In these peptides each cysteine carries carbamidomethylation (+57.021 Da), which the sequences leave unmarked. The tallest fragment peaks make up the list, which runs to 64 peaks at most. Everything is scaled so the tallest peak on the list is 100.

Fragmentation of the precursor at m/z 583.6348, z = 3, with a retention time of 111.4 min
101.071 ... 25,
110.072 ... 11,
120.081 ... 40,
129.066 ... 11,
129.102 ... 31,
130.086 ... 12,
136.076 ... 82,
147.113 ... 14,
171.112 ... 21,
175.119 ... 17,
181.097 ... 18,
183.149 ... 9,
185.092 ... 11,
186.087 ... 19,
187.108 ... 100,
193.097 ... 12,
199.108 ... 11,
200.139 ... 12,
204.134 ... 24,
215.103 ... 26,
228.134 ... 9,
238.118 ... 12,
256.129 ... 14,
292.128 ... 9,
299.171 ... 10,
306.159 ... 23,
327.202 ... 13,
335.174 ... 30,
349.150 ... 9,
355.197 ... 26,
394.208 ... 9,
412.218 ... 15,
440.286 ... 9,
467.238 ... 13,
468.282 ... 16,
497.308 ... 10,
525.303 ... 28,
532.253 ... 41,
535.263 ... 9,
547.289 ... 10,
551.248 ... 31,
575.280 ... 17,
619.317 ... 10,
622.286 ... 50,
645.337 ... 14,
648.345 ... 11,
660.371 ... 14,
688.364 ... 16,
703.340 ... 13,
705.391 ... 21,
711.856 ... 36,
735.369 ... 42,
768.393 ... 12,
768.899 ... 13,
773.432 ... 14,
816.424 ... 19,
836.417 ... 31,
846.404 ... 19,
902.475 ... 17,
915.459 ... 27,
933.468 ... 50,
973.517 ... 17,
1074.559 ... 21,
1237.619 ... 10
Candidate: IPSAVGYQPTLASEMGK
Probability: 0.99
Formula: C77H125N19O25S; Monoisotopic mass: 1747.8815 Da; Precursor error: +0.6 ppm; Matched intensity: 63%; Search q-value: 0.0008; Observed mass: 1747.883 Da; Residues whose order the peaks leave open: I1-V5, S13-E14
Labelled peaks:
101.071 ... 25 immonium Q,
110.072 ... 11 none,
120.081 ... 40 none,
129.066 ... 11 none,
129.102 ... 31 y(1)-H2O,
130.086 ... 12 y(1)-NH3,
136.076 ... 82 immonium Y,
147.113 ... 14 y(1),
171.112 ... 21 int AV,
175.119 ... 17 none,
181.097 ... 18 int PT-H2O,
183.149 ... 9 a(2),
185.092 ... 11 int PS,
186.087 ... 19 none,
187.108 ... 100 y(2)-NH3,
193.097 ... 12 none,
199.108 ... 11 int PT,
200.139 ... 12 none,
204.134 ... 24 y(2),
215.103 ... 26 none,
228.134 ... 9 int AVG,
238.118 ... 12 int PSA-H2O,
256.129 ... 14 int PSA,
292.128 ... 9 int YQ,
299.171 ... 10 none,
306.159 ... 23 none,
327.202 ... 13 none,
335.174 ... 30 y(3),
349.150 ... 9 int GYQ,
355.197 ... 26 int PSAV,
394.208 ... 9 none,
412.218 ... 15 int PSAVG,
440.286 ... 9 a(5),
467.238 ... 13 y(9)²⁺,
468.282 ... 16 b(5),
497.308 ... 10 a(6),
525.303 ... 28 b(6),
532.253 ... 41 none,
535.263 ... 9 none,
547.289 ... 10 none,
551.248 ... 31 y(5),
575.280 ... 17 int PSAVGY,
619.317 ... 10 none,
622.286 ... 50 y(6),
645.337 ... 14 none,
648.345 ... 11 none,
660.371 ... 14 a(7),
688.364 ... 16 b(7),
703.340 ... 13 none,
705.391 ... 21 none,
711.856 ... 36 none,
735.369 ... 42 y(7),
768.393 ... 12 none,
768.899 ... 13 none,
773.432 ... 14 none,
816.424 ... 19 b(8),
836.417 ... 31 y(8),
846.404 ... 19 none,
902.475 ... 17 none,
915.459 ... 27 y(9)-H2O,
933.468 ... 50 y(9),
973.517 ... 17 none,
1074.559 ... 21 none,
1237.619 ... 10 none

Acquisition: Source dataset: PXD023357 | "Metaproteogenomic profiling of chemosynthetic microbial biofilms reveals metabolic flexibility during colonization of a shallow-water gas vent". Sample conditions: organism: microbial mat metagenome (Epsilon- and Gammaproteobacteria); material: filamentous microbial biofilm; setting: shallow-water marine gas vent, about 3 m depth; extract: total protein, Laemmli buffer and urea, in-gel trypsin digest; method: label-free nanoLC-MS/MS, C18, Q Exactive HF, data-dependent acquisition. Digestion of the proteins employed trypsin.